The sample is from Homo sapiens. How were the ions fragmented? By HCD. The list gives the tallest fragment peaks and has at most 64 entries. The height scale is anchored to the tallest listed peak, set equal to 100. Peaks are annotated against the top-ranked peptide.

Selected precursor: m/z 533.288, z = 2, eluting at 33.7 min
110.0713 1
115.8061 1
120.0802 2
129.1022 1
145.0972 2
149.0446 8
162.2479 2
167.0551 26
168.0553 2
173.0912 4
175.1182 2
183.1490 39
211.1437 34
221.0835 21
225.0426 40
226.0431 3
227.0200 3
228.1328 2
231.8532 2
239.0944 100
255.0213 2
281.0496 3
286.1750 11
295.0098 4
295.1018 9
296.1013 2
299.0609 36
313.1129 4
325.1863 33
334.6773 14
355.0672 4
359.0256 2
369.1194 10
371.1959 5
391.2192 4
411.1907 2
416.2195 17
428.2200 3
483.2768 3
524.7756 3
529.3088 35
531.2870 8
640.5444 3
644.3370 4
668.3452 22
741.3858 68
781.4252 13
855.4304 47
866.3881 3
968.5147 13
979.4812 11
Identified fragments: 175.1182 y1+ +R | 416.2195 y4+ +PSG | 529.3088 y5+ +L | 644.3370 y6+ +D | 741.3858 y7+ +P | 371.1959 y7++ | 855.4304 y8+ +N | 428.2200 y8++ | 968.5147 y9+ +L | 211.1437 b2+ +PL | 325.1863 b3+ +N | 183.1490 a2+ | 524.7756 p-NH3++ | 228.1328 int. LN
Candidate: PLNPDLPSGR
Confidence in the match: 99%
Molecular formula: C46H76N14O15 | Intensity explained: 44% | Source protein: Protein FAM131C (FAM131C, Q96AQ9) | Location: 25-34 | Protein's organism: Homo sapiens